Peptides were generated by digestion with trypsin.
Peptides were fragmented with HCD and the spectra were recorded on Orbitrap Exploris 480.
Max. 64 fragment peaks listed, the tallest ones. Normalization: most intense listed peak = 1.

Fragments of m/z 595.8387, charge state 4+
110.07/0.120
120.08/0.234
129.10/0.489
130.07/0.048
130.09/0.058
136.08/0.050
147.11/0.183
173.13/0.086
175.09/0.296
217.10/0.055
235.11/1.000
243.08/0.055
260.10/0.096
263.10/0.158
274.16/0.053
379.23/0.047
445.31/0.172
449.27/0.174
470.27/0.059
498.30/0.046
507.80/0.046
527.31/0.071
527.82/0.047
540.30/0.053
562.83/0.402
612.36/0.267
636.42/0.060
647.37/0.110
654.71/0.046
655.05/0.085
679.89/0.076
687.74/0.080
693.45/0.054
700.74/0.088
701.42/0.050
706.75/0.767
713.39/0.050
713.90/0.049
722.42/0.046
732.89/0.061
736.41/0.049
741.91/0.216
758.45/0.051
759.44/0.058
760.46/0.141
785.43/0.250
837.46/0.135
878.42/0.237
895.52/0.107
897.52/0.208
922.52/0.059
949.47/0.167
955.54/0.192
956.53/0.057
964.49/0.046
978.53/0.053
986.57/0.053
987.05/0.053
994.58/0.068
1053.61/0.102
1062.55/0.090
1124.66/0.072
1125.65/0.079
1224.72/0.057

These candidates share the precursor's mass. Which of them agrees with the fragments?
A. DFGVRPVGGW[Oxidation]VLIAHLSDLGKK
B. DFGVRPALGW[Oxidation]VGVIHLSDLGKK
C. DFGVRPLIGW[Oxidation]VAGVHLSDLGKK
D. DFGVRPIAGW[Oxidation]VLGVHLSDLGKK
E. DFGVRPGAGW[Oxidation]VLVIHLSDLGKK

Selected: C, DFGVRPLIGW[Oxidation]VAGVHLSDLGKK. b and y ions matched: 10 for A, 10 for B, 19 for C, 13 for D and 10 for E.

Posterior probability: 90%
Matched peaks:
Imm-H: 110.07
Imm-F: 120.08
y1-18: 129.10
y1-17: 130.09
y1: 147.11
a2: 235.11
GW[Oxidation] internal: 260.10
b2: 263.10
y4: 445.31
y8^2: 449.27
y10^2: 527.31
y11^2: 562.83
y12^2: 612.36
y6: 647.37
y18^3: 654.71
y19^3: 687.74
y20^3: 706.75
y13^2: 713.39
y14^2: 741.91
y7: 760.46
b7: 785.43
y8: 897.52
b9: 955.54
y10: 1053.61
y11: 1124.66